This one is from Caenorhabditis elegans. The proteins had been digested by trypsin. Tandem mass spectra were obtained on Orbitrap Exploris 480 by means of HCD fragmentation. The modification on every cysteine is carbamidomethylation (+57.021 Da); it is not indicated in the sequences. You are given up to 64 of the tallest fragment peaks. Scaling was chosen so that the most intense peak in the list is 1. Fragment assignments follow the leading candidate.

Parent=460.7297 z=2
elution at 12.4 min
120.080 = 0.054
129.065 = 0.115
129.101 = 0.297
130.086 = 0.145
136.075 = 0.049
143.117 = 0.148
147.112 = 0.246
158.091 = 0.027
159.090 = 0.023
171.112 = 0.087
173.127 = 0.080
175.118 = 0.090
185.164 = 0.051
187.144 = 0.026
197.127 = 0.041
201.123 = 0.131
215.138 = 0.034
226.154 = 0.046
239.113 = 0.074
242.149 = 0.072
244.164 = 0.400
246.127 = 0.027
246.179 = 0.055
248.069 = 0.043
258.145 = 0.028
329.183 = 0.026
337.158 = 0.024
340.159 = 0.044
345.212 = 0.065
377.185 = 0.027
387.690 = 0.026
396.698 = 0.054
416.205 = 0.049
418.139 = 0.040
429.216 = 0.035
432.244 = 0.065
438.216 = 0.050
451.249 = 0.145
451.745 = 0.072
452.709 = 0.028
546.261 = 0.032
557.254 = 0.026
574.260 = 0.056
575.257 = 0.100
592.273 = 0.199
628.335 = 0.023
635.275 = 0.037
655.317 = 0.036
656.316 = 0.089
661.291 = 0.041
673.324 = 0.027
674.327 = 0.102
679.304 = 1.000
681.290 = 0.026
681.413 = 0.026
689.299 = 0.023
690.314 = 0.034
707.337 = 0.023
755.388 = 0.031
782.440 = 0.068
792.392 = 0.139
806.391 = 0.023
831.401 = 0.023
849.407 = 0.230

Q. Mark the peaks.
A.
ion	m/z
b2	129.065
y1-H2O	129.101
y1-NH3	130.086
internal GL-CO	143.117
y1	147.112
internal GL	171.112
internal LS-CO	173.127
internal LS	201.123
y2-H2O	226.154
b3	242.149
y2	244.164
internal SC	248.069
internal GLS	258.145
b4	329.183
y6^2	340.159
y3	345.212
y7-H2O^2	387.690
y7^2	396.698
y8-H2O^2	416.205
y4	432.244
y5-H2O	574.260
y5	592.273
y6-H2O	661.291
y6	679.304
y7	792.392
y8-H2O	831.401
y8	849.407

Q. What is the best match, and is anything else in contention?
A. AGLSCSTPK, 99%

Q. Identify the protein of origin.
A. CENP-C-like protein HCP-4 (hcp-4, G5EDA3), residues 157 to 165.

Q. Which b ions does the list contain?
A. b2, b3 and b4.